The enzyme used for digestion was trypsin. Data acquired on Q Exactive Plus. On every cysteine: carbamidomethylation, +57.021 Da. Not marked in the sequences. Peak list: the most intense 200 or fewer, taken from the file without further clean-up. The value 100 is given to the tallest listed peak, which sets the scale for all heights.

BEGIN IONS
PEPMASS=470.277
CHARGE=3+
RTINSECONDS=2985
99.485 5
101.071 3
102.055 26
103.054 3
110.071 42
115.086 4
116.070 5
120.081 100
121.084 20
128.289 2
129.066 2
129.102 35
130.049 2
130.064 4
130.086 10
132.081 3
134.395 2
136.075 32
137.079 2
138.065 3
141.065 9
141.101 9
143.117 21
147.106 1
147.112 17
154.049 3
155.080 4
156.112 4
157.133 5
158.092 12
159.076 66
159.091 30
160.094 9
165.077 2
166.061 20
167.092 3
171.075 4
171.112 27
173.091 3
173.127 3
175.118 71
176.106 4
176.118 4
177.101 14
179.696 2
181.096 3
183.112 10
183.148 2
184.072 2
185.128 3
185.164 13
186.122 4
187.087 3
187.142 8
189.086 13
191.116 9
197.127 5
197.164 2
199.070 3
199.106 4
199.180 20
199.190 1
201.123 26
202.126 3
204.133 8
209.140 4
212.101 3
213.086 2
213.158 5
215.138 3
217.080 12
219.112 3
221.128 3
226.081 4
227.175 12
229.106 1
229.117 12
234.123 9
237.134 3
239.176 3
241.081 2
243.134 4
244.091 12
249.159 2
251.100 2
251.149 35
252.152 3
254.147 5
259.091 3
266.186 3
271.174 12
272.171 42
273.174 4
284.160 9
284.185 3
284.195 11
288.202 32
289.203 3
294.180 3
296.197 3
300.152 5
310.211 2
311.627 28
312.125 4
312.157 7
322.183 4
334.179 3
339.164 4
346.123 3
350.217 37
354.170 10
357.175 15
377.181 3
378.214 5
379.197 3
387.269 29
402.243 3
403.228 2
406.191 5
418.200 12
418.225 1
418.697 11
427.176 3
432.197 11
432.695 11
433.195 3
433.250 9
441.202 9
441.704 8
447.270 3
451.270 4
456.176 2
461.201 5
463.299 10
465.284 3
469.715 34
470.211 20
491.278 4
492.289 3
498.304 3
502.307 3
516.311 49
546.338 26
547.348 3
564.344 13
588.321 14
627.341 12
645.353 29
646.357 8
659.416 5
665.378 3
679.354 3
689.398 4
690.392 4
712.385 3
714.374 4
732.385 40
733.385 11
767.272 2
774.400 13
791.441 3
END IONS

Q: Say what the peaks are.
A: 175.12 [y1] | 288.20 [y2] | 387.27 [y3] | 516.31 [y4] | 645.35 [y5] | 732.39 [y6] | 251.15 [b2] | 350.22 [b3] | 463.30 [b4] | 564.34 [b5] | 158.09 [y1-NH3] | 271.17 [y2-NH3] | 498.30 [y4-H2O] | 627.34 [y5-H2O] | 714.37 [y6-H2O] | 546.34 [b5-H2O] | 659.42 [b6-H2O] | 346.12 [int. SEE] | 102.06 [immonium E] | 110.07 [immonium H] | 252.15 [b2 13C] | 289.20 [y2 13C] | 646.36 [y5 13C] | 733.39 [y6 13C]

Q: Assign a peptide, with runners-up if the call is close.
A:
  LHVLTLSEEVLR [0.99]

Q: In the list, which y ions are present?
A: y1, y2, y3, y4, y5 and y6.

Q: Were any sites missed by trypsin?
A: Zero.

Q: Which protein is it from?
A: Uncharacterized protein (PTTT1_LOCUS25692, A0A8J9SA99), residues 228 to 239.

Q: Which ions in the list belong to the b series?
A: b2, b3, b4 and b5.